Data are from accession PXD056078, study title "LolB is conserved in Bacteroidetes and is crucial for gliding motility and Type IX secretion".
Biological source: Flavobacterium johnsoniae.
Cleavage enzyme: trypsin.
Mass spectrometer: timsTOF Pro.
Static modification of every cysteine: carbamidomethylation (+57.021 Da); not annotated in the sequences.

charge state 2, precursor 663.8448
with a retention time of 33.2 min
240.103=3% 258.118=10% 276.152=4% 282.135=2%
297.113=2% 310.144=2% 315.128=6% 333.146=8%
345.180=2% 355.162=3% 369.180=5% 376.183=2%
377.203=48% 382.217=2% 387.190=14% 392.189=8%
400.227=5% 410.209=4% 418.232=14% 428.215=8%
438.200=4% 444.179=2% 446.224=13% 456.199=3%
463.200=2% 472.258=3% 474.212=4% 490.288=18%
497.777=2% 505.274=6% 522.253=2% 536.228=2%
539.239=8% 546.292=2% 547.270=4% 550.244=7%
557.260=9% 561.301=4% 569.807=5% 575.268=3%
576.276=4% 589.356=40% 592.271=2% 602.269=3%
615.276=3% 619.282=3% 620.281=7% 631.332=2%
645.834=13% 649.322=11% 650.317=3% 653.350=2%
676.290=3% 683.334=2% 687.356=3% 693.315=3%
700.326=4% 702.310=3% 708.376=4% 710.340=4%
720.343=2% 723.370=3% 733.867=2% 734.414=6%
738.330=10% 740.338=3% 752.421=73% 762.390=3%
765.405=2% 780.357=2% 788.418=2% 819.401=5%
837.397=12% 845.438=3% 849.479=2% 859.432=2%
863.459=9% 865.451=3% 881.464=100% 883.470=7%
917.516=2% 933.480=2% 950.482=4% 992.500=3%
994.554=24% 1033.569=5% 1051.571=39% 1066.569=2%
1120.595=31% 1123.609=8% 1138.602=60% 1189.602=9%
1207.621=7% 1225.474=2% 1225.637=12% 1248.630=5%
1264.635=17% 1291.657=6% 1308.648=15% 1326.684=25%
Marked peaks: y7 881.464; y6 752.421; y10 1138.602; y3 377.203; y5 589.356; y9 1051.571; y10-H2O 1120.595; precursor 1326.684; y8 994.554; y4 490.288; a5 418.232; int. SGLE 387.190; b5 446.224; b8 837.397; y11 1225.637; b7 738.330; b6-H2O 557.260; y7-H2O 863.459; b5-H2O 428.215; b4 333.146; y11-H2O 1207.621; y6-H2O 734.414; b4-H2O 315.128; b8-H2O 819.401; y9-H2O 1033.569; y10++ 569.807; b9 950.482; a7 710.340; y2 276.152; a6 547.270; b6 575.268; int. SSGL 345.180; y8++ 497.777
Best match: TSSGLEYVITEK (confident)
Monoisotopic mass: 1325.6715 Da | Mass error: +2.7 ppm | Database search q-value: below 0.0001